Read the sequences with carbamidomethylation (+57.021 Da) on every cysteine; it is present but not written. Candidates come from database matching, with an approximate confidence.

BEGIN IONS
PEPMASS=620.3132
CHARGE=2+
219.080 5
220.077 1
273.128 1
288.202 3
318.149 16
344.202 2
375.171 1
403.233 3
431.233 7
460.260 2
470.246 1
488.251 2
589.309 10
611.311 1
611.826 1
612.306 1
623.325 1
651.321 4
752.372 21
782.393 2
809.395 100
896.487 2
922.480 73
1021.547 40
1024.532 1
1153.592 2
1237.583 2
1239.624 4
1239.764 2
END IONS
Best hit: SMVLGYWDIR (very high, 99%)
Formula: C57H86N14O15S
Calculated monoisotopic mass: 1238.6118 Da
Share of listed intensity explained: 95%
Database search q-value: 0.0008
From protein: Glutathione S-transferase Mu 5 (Gstm5, P48774)
Residues: 5-14
Measured neutral mass: 1238.612 Da
Assigned peaks: {"809.395": "y6", "922.480": "y7", "1021.547": "y8", "752.372": "y5", "318.149": "b3", "589.309": "y4", "431.233": "b4", "219.080": "b2", "1239.624": "p", "651.321": "b6", "288.202": "y2", "403.233": "y3", "460.260": "a5", "344.202": "int(MVL)", "488.251": "b5", "623.325": "a6", "470.246": "b5-H2O", "611.311": "p-H2O^2+"}

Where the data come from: Origin (species): Mus musculus. Experimental condition: material: kidney. The digest was prepared with trypsin. The mass spectrometer was timsTOF Pro. Peaks come from MaxQuant's processed lists, in which most multiply charged fragments are given as 1+.